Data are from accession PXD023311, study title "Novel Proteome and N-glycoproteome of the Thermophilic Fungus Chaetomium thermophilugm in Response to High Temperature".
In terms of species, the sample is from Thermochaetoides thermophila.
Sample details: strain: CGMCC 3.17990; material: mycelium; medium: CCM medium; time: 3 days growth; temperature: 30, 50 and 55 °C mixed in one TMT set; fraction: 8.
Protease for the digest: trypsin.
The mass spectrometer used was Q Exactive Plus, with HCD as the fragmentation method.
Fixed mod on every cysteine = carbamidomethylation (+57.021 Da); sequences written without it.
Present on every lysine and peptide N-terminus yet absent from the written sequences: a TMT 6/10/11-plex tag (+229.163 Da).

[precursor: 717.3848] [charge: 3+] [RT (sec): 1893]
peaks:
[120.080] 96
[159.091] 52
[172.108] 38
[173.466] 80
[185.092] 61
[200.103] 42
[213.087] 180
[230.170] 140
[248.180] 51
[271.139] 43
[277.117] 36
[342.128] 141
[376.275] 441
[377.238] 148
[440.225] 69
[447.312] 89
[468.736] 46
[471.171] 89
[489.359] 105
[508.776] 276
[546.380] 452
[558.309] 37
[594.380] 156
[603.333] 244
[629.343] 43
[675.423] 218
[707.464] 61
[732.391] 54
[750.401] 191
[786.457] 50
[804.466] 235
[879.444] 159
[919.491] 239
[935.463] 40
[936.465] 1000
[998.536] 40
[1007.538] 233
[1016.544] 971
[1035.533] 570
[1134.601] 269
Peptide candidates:
1. FPEFEGVVPDEEGLK - confident
PTMs: only the fixed ones; Mass error: -1.1 ppm; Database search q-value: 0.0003; Taxon: Chaetomium thermophilum; Measured neutral mass: 2149.133 Da
Fragment ions: 376.275 y1; 489.359 y2; 546.380 y3; 675.423 y4; 804.466 y5; 919.491 y6; 1016.544 y7; 508.776 y7++; 558.309 y8++; 377.238 b1; 603.333 b3; 750.401 b4; 879.444 b5; 936.465 b6; 1035.533 b7; 1134.601 b8; 786.457 y5-H2O; 998.536 y7-H2O; 732.391 b4-H2O; 1007.538 a7; 185.092 int(PD-CO); 213.087 int(PD); 277.117 int(EF); 342.128 int(PDE); 471.171 int(PDEE); 120.080 immonium F; 230.170 intact tag